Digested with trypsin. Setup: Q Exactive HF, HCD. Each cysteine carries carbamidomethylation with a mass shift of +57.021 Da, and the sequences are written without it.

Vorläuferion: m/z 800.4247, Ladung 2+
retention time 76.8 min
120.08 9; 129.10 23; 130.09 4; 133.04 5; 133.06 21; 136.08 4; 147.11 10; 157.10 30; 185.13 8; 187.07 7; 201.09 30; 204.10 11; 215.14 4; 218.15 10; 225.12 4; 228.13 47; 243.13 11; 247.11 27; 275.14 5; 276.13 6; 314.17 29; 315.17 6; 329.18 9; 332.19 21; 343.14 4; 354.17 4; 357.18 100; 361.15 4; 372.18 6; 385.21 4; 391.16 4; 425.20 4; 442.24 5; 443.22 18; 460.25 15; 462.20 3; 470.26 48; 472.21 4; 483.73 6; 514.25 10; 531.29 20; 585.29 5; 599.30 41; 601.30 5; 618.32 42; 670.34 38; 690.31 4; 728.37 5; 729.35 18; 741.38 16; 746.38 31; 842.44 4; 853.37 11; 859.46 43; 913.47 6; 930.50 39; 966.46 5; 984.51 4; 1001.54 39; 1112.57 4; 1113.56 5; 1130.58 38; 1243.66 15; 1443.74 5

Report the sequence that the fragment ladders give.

Precursor neutral mass is 1598.835 Da (m/z 800.4247, charge state 2+).

y ions in order from the C-terminus, measured from water plus a proton (19.018):
y1 147.11: +128.09 = K
y2 218.15: +71.04 = A
y3 332.19: +114.04 = N
y4 460.25: +128.06 = Q
y5 531.29: +71.04 = A
y6 618.32: +87.03 = S
y7 746.38: +128.06 = Q
y8 859.46: +113.08 = L/I
y9 930.50: +71.04 = A
y10 1001.54: +71.04 = A
y11 1130.58: +129.04 = E
y12 1243.66: +113.08 = L/I
y14 1443.74: +200.08 = a gap that could be A + E
The gap from the last y ion to the whole peptide (MH+) is 156.10, which corresponds to a gap that could be R, or G + V

b-ion ladder, read starting at the N-terminus, from a single proton (1.007):
b ion 157.10: +156.09 = a gap that could be R, or G + V
b ion 228.13: +71.03 = A
b ion 357.18: +129.05 = E
b ion 470.26: +113.08 = L/I
b ion 599.30: +129.04 = E
b ion 670.34: +71.04 = A
b ion 741.38: +71.04 = A

Sequence with mass gaps: (156.09 Da)AELEAALQSAQNAK. Read L as L or I.

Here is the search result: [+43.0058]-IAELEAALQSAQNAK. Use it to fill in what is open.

156.09 = [+43.0058]-I (calculated 156.090)
Peptide mass: 1598.826 Da (calculated).

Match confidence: strong
Fragment assignments:
147.11: y1
218.15: y2
332.19: y3
460.25: y4
531.29: y5
618.32: y6
746.38: y7
859.46: y8
930.50: y9
1001.54: y10
1130.58: y11
1243.66: y12
1443.74: y14
157.10: b1
228.13: b2
357.18: b3
470.26: b4
599.30: b5
670.34: b6
741.38: b7
130.09: y1-NH3
315.17: y3-NH3
442.24: y4-H2O
601.30: y6-NH3
728.37: y7-H2O
729.35: y7-NH3
842.44: y8-NH3
913.47: y9-NH3
984.51: y10-NH3
1112.57: y11-H2O
1113.56: y11-NH3
129.10: a1
329.18: a3
185.13: internal AL
201.09: internal AE
215.14: internal EL-CO
225.12: internal EL-H2O
243.13: internal EL
314.17: internal AEL
354.17: internal ELE-H2O
372.18: internal ELE
385.21: internal LEAA
443.22: internal AELE